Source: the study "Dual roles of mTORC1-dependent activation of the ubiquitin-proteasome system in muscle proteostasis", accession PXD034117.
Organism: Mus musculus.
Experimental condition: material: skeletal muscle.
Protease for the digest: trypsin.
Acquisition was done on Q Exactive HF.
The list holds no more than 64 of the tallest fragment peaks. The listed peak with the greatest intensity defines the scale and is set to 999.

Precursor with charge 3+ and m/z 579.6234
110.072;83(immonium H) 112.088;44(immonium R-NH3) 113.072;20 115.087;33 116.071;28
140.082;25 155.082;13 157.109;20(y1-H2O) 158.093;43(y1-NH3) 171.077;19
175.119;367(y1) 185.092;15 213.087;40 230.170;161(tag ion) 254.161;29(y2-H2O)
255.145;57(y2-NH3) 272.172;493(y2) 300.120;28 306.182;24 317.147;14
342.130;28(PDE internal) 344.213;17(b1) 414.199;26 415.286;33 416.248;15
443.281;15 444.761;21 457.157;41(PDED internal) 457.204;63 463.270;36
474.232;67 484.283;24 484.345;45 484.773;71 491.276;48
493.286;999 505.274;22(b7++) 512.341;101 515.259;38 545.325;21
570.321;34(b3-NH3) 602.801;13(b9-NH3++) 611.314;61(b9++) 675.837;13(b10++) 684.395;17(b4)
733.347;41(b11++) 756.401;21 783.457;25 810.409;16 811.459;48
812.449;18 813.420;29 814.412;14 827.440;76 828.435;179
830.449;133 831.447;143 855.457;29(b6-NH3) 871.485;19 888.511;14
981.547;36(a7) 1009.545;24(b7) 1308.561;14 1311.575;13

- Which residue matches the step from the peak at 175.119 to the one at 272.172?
  The gap is 97.053, which matches proline (P), residue mass 97.053.

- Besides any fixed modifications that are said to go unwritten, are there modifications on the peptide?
  Yes. Present: a TMT 6/10/11-plex tag on the N-terminus.

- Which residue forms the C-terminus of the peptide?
  R (arginine).

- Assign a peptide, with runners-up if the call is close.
  [TMT6plex]-NSRPSTHPDEDPR
How sure: firm

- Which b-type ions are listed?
  b1, b4, b7, b9, b10 and b11.